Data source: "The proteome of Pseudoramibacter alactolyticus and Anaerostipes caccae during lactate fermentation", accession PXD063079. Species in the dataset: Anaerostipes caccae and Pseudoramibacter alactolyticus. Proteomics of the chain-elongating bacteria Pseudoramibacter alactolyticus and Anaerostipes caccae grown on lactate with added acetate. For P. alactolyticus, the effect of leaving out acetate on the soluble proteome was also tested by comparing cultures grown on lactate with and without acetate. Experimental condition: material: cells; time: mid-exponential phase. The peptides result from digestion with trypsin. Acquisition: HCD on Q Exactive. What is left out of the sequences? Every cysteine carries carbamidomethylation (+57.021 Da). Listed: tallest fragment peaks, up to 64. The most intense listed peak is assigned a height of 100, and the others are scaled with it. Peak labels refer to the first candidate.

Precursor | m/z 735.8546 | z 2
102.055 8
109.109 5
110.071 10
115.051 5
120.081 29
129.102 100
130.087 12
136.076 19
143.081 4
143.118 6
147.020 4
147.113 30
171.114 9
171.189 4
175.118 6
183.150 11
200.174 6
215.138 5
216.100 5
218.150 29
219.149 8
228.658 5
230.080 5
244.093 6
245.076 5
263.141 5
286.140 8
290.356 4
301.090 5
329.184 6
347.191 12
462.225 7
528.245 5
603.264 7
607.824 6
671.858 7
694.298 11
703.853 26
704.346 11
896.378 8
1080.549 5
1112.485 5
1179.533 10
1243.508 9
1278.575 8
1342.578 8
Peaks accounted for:
* 102.055 = E immonium
* 129.102 = y1-H2O+
* 130.087 = y1-NH3+
* 147.113 = y1+
* 200.174 = a2+
* 218.150 = y2+
* 329.184 = y3-H2O+
* 347.191 = y3+
* 462.225 = y4+
* 703.853 = precursor-CH4SO++
* 896.378 = y7+
* 1179.533 = y10-CH4SO+
Peptide: KVM[Oxidation]SLWTM[Oxidation]DEAK
Probability correct: 0.98
Mods: oxidation on M3 and oxidation on M8 | Formula: C63H103N15O21S2 | Theoretical neutral mass: 1469.6894 Da | Error: +3.5 ppm | Bonds covered: 5 of 11 | Species: Anaerostipes caccae | Measured neutral mass: 1469.695 Da | Residues whose order the peaks leave open: K1-L5, W6-M8